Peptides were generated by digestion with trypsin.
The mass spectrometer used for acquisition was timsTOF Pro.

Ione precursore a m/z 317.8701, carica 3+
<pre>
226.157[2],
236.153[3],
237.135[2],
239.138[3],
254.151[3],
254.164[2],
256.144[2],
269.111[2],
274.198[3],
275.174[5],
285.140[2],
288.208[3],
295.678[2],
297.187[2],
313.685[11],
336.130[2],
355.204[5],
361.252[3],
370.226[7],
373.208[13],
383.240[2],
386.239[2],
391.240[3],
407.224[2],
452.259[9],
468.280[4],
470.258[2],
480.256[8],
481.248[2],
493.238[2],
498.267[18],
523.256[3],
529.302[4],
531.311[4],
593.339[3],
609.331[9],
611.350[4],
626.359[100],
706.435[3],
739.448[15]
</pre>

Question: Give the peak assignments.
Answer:
* 373.208 = y(3)
* 529.302 = y(4)
* 626.359 = y(5)
* 313.685 = y(5)^2
* 739.448 = y(6)
* 370.226 = y(6)^2
* 355.204 = y(3)-H2O
* 609.331 = y(5)-NH3
* 480.256 = internal-PRPE

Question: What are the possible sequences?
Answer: VLLPRPEK
Chance of being right: 99%